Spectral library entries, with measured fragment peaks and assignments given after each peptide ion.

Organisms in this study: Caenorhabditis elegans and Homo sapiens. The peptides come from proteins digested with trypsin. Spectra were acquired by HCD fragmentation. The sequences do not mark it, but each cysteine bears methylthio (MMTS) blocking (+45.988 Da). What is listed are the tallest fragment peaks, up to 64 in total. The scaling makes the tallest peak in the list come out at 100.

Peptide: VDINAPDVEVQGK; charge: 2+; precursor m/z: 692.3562
110.0716 7
120.0810 14
129.0661 3
129.1023 16 y1-H2O+
130.0864 4 y1-NH3+
136.0757 12
147.1128 9 y1+
157.1336 6
158.0923 6
159.1127 6
169.0974 5
173.1284 6
175.1189 11
183.1128 5
186.0872 6
187.1076 15 a2+
201.1233 9
204.1342 9 y2+
211.1075 3
213.0868 4
215.1026 14 b2+
228.1342 46
229.1182 36
233.1285 26
241.1181 4
246.1446 55
261.1232 42
278.1497 5
282.1815 3
284.1607 4
285.1552 4 internal VQG
292.1285 17
299.1714 4 internal INA
312.1551 6 internal PDV
314.1824 5 y3-H2O+
315.1658 7 y3-NH3+
328.1865 4 b3+
332.1931 9 y3+
343.1612 8 internal DIN
361.1860 5
389.1812 83
400.1826 7
407.1925 6
409.2073 11
414.1983 7 internal DINA
419.1911 4
431.2603 9 y4+
436.2292 6 y8++
441.1976 11 internal PDVE
468.2461 4
488.2509 4
489.2340 10
506.2605 100
513.2677 7 b5+
540.2661 6 internal PDVEV
560.3030 6 y5+
659.3747 6 y6+
663.3630 4
668.3259 5 internal PDVEVQ
799.4265 7
871.4502 55 y8+
942.4863 10 y9+
1039.4979 4 y10-NH3+
1056.5306 12 y10+
Match confidence: confident

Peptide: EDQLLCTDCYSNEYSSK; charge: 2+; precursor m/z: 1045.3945
120.0809 6
129.0659 12
129.1023 8 y1-H2O+
133.0607 6
136.0757 11 Imm-Y
147.0765 6
147.1127 12 y1+
155.0704 6
197.1285 8
199.0715 3
199.1805 7 internal LL-CO
214.1555 10 internal QL-CO
215.1386 6
226.0820 3
227.0662 23 b2-H2O+
227.1752 7 internal LL
234.1450 11 y2+
242.1497 9 internal QL
243.1338 6
244.0928 34 internal DQ
245.0764 8 b2+
262.1030 9
302.7437 7
321.1766 25 y3+
322.1389 3
327.1298 8
337.1135 9
338.0979 7
338.2079 5
340.1500 3
345.1401 3 a3+
355.1244 100 b3-H2O+
357.1767 18 internal DQL
366.0792 6 internal CTD
373.1350 95 b3+
385.1702 5
405.1748 3
423.1860 10
440.2132 12
441.1983 7
458.2238 9 a4+
468.2086 25 b4-H2O+
470.2620 3 internal DQLL
484.2406 29 y4+
486.2189 36 b4+
494.1855 5 internal YSNE
554.2821 3
581.2897 8 b5-H2O+
595.2710 8 y5-H2O+
599.3011 7 b5+
613.2814 16 y5+
727.3244 20 y6+
814.3561 29 y7+
977.4159 14 y8+
1008.2559 7
1126.4150 20 y9+
1241.4476 25 y10+
1342.4945 32 y11+
1366.7142 3
1473.4750 7 y12-H2O+
1491.4879 75 y12+
1586.5568 3 y13-H2O+
1604.5748 41 y13+
1717.6490 7 y14+
Match confidence: confident